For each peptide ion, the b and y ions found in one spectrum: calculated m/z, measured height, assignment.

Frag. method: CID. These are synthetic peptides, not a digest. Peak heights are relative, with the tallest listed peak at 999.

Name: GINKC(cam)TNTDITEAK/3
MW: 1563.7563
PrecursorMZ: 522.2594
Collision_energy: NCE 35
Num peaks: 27
171.113 80 b2
218.150 100 y2
281.166 10 y5(2+)
285.156 20 b3
337.668 20 b6(2+)
347.193 20 y3
389.203 50 y7(2+)
394.690 100 b7(2+)
413.251 20 b4
445.213 180 b8(2+)
446.225 30 y8(2+)
448.240 170 y4
502.727 120 b9(2+)
559.269 40 b10(2+)
561.324 170 y5
573.281 10 b5
576.764 20 y10(2+)
609.793 20 b11(2+)
640.811 40 y11(2+)
674.329 70 b6
676.351 250 y6
697.833 999 y12(2+)
709.833 10 b13(2+)
777.399 130 y7
788.372 70 b7
891.442 20 y8
1004.447 10 b9

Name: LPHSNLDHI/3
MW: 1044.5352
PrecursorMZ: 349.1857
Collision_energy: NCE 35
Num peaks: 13
132.102 20 y1
249.140 10 y4(2+)
269.161 10 y2
275.143 20 b5(2+)
306.161 20 y5(2+)
331.685 10 b6(2+)
384.188 40 y3
418.206 30 y7(2+)
457.728 240 b8(2+)
466.733 999 y8(2+)
497.272 20 y4
549.278 10 b5
698.347 20 y6

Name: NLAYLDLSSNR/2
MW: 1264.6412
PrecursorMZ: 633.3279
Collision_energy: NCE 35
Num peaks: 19
228.134 310 b2
289.162 70 y2
299.171 440 b3
376.194 330 y3
462.235 280 b4
463.226 539 y4
484.246 30 y8(2+)
519.764 150 y9(2+)
575.319 290 b5
576.310 330 y5
690.346 120 b6
691.337 629 y6
803.430 310 b7
804.421 839 y7
890.462 260 b8
967.484 999 y8
977.494 50 b9
1038.521 839 y9
1091.537 30 b10

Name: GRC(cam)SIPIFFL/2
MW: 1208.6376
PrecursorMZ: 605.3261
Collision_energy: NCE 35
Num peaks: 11
279.170 150 y2
426.239 90 y3
461.193 20 b4
466.245 80 b8(2+)
539.779 999 b9(2+)
574.277 609 b5
576.815 40 y9(2+)
636.376 559 y5
784.413 190 b7
931.482 280 b8
1078.550 20 b9

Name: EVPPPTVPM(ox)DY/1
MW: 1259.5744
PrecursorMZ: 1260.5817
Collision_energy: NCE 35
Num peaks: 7
541.196 80 y4
621.324 10 b6
720.393 110 b7
838.365 20 y7
935.418 30 y8
1032.471 999 y9
1079.508 10 b10

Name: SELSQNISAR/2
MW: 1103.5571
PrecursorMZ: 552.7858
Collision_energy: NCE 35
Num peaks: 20
175.119 90 y1
217.082 310 b2
246.156 210 y2
330.166 190 b3
333.188 490 y3
344.690 30 y6(2+)
388.206 20 y7(2+)
417.198 110 b4
444.749 999 y8(2+)
446.272 290 y4
509.270 70 y9(2+)
545.257 70 b5
560.315 280 y5
659.299 100 b6
688.374 300 y6
772.384 240 b7
775.406 889 y7
859.416 160 b8
888.490 509 y8
930.453 120 b9

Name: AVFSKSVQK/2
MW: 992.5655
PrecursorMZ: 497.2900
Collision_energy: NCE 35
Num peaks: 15
147.113 20 y1
171.113 50 b2
275.171 10 y2
318.181 30 b3
338.703 10 y6(2+)
405.213 20 b4
412.237 999 y7(2+)
461.272 170 y4
461.771 40 y8(2+)
589.367 70 y5
620.340 10 b6
676.399 180 y6
719.409 20 b7
823.467 320 y7
847.467 60 b8